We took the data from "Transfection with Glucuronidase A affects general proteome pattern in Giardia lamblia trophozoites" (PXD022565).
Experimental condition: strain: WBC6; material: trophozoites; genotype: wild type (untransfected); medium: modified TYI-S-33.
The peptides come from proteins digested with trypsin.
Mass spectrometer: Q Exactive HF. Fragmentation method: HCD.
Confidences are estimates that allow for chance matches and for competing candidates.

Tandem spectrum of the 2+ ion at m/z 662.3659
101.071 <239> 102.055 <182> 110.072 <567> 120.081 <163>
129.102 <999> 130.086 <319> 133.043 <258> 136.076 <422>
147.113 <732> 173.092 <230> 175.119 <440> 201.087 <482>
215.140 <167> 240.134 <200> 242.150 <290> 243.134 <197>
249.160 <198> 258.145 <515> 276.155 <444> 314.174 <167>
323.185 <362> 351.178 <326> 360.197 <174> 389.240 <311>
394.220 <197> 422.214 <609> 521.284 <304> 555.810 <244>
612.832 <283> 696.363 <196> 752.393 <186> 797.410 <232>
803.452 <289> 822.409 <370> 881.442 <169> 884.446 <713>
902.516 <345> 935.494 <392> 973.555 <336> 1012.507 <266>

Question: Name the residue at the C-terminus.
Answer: K (lysine).

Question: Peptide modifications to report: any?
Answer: Negative.

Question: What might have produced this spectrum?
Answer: VGGHAVTEALIEK
Match confidence: high, 99%

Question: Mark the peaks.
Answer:
129.102	a2
147.113	y1
422.214	b5
110.072	H immonium
258.145	y2-18
276.155	y2
935.494	b10
822.409	b9
323.185	a4
902.516	y8
973.555	y9
351.178	b4
130.086	y1-17
389.240	y3
521.284	b6
803.452	y7
612.832	y12^2
555.810	y10^2
394.220	a5
243.134	internal IE
102.055	E immonium
215.140	internal IE-28
Likely co-fragmented peptide: AELQSTGSYTLR (2+, m/z 663.34): y1 175.119, b2 201.087, y6 696.363, y7 797.410, y8 884.446, y9 1012.507